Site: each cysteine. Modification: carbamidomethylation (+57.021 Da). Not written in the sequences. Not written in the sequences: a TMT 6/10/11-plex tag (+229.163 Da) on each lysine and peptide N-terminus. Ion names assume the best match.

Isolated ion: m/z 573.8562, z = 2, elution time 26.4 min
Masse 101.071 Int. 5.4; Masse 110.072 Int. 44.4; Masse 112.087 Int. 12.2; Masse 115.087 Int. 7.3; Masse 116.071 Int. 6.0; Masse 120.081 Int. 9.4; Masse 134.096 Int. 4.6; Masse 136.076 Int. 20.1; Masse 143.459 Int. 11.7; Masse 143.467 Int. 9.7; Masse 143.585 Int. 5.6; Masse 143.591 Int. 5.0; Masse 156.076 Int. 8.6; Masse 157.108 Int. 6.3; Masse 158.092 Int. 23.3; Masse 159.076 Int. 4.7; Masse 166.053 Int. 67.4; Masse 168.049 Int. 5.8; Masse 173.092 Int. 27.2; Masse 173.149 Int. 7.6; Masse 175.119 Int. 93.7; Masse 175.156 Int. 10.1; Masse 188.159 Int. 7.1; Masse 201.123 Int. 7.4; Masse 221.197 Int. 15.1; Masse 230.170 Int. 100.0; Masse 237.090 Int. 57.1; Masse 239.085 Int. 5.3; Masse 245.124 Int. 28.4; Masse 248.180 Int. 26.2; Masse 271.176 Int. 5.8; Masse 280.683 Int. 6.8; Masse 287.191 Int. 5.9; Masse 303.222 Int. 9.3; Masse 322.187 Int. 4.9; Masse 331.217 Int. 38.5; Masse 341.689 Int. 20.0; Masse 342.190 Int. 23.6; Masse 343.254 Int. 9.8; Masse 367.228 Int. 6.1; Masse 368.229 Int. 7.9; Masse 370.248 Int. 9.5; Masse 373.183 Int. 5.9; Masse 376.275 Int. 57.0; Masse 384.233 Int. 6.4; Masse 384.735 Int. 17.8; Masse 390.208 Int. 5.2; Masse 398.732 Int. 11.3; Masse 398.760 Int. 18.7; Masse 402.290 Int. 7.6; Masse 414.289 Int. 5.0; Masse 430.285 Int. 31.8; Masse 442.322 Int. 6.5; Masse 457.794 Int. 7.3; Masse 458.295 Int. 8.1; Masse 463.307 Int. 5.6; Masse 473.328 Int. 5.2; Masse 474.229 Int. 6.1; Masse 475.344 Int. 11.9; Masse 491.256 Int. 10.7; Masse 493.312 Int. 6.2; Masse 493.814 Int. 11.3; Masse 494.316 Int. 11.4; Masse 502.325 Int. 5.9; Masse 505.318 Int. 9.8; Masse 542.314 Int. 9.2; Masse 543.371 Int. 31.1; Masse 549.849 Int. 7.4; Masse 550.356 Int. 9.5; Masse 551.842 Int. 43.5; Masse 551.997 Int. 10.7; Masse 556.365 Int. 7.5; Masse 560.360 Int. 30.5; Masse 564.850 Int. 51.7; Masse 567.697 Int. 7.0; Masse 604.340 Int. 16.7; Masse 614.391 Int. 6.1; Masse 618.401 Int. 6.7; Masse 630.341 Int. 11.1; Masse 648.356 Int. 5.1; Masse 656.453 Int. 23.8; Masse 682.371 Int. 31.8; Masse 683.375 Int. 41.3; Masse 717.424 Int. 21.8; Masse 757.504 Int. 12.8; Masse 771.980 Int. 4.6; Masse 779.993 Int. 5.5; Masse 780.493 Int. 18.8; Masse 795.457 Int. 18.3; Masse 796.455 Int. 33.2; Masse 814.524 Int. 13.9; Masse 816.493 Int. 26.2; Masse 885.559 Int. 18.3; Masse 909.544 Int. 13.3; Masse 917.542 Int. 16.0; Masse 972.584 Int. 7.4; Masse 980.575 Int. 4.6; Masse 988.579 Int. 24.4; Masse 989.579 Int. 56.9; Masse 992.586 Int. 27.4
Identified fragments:
  112.09 imm. R-NH3
  157.11 y1-H2O
  158.09 y1-NH3
  175.12 y1
  230.17 cleaved tag
  245.12 y2-NH3
  303.22 a1
  331.22 b1
  373.18 y4-NH3
  390.21 y4
  402.29 a2
  430.29 b2
  474.23 y5-NH3
  491.26 y5
  543.37 b3
  564.85 prec-H2O^2
  604.34 y6
  656.45 b4
  717.42 y7
  757.50 b5
  814.52 b6
  816.49 y8
  885.56 b7
  972.58 b8
Suggested sequence: TVILTGASR
Chance of being right: 0.99
Also possible: none close
Formula: C47[13C]4H92N13[15N]O15
Intensity explained: 35%
Cleavages seen: 8 of 8
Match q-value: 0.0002
Measured neutral mass: 1145.698 Da
Residues the ladder does not order: none

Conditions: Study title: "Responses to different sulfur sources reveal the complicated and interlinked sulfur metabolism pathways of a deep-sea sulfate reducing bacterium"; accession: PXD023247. Sample: Oceanidesulfovibrio marinus. The sample: run type: fraction series; strain: CS1; material: cells. Proteins were digested with trypsin. The instrument in this experiment was Q Exactive Plus; ions were fragmented by HCD.